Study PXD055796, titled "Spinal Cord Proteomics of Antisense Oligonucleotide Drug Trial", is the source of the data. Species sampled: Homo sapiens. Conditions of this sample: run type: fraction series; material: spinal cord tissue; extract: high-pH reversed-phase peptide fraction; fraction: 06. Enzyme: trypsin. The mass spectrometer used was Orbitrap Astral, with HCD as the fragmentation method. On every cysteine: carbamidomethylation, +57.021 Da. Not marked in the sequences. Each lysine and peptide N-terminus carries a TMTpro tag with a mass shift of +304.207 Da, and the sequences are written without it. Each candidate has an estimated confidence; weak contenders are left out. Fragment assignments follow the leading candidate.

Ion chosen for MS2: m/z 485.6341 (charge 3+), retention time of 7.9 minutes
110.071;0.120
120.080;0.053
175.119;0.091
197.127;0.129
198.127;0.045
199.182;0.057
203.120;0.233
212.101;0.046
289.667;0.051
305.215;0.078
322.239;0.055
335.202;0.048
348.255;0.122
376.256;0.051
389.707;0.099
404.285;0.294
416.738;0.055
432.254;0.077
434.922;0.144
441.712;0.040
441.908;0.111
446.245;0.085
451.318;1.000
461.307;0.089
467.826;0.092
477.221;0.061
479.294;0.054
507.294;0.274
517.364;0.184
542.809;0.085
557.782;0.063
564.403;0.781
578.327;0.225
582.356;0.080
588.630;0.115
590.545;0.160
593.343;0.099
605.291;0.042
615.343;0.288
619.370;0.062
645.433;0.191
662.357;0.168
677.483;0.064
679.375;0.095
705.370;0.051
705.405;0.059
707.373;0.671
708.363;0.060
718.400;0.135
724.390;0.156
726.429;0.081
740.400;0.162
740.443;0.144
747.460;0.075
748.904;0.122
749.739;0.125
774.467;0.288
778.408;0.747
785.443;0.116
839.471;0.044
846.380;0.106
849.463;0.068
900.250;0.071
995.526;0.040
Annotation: 305.215 -> cleaved tag | 348.255 -> a1 | 376.256 -> b1 | 451.318 -> y1 | 479.294 -> a2 | 507.294 -> b2 | 564.403 -> y2 | 578.327 -> b3 | 677.483 -> y3 | 679.375 -> a4 | 707.373 -> b4 | 778.408 -> b5
Best candidate: AMAEALIK - 99%
Modified residues: only the fixed ones; Formula: C53[13C]14H117N11[15N]4O17S; Theoretical neutral mass: 1453.8824 Da; Error: -1.3 ppm; Cleavages seen: 7 of 7; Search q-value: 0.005; Observed mass: 1453.880 Da; Peptide ends: one end was not made by the enzyme